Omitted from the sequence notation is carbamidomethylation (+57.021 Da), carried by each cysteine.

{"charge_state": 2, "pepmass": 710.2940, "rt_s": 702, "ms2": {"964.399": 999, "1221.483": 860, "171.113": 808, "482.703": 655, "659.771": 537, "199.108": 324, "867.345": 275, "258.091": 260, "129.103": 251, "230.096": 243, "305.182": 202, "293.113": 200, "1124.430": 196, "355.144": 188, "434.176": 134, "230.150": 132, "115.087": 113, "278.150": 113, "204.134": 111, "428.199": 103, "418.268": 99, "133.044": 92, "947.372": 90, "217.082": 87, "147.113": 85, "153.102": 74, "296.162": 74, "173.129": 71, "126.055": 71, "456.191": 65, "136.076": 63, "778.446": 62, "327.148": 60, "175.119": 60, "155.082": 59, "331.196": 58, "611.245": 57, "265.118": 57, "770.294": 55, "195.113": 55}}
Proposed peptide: TPPCPPSCSCTR (high)
Precursor error: -0.5 ppm
Cleavages seen: 7 of 11
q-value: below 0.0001
Matched peaks: y1 (175.119), y6 (770.294), y7 (867.345), y7 2+ (434.176), y8 (964.399), y8 2+ (482.703), y9 (1124.430), y10 (1221.483), y10 2+ (611.245), y11 2+ (659.771), b2 (199.108), b3 (296.162), b4 (456.191), y8-NH3 (947.372), b3-H2O (278.150), a2 (171.113), a4 (428.199), internal PP (195.113), internal PC-CO (230.096), internal PC (258.091), internal PPC (355.144), imm C(cam) (133.044)

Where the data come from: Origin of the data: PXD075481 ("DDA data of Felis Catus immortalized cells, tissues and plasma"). Sample from Felis catus. Sample conditions: material: brain tissue; health: healthy. Protein cleavage by trypsin. Instrument: Q Exactive HF; fragmentation: HCD.